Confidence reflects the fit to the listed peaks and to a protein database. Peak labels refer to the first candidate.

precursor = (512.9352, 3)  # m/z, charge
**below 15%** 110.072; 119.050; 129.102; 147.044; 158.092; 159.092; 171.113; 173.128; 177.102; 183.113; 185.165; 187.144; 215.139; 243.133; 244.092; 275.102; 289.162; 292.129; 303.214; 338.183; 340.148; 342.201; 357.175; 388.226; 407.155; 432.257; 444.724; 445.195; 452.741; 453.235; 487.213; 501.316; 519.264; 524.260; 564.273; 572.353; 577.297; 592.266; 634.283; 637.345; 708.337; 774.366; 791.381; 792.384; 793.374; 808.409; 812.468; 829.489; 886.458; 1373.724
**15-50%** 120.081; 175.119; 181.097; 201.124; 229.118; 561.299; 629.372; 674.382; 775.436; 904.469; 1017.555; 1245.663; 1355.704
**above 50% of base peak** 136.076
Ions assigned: y1 +R 175.119, y2 +K 303.214, y3 +E 432.257, y4 +E 561.299, y5 +L 674.382, y6 +T 775.436, y7 +E 904.469, y7^2 452.741, y8 +L 1017.555, y10 +DI 1245.663, y11 +Q 1373.724, b2 +YQ 292.129, b3 +D 407.155, y1-NH3 158.092, y7-H2O 886.458, y11-H2O 1355.704, b2-NH3 275.102, int. TL-CO 187.144, int. DI-CO 201.124, int. TL 215.139, int. DI 229.118, int. LE 243.133, int. QD 244.092, int. DIL 342.201, int. QDI 357.175, Y immonium 136.076
Proposed peptide: YQDILETLEEKR (confidence 99%)
PTMs: none | Molecular formula: C67H109N17O24 | Calculated mass: 1535.7831 Da | Share of listed intensity explained: 59% | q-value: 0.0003 | Protein match: Large ribosomal subunit protein uL13 (NEMVEDRAFT_v1g188032, A7SBZ8) | Taxon: Nematostella vectensis | Residues the ladder does not order: none

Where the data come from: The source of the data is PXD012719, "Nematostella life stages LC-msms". In terms of species, the sample is from Nematostella vectensis. Peptides were generated by digestion with trypsin. For these measurements the instrument was Q Exactive. Multiply charged fragments may be listed at their singly charged m/z, since the data were charge-deconvoluted.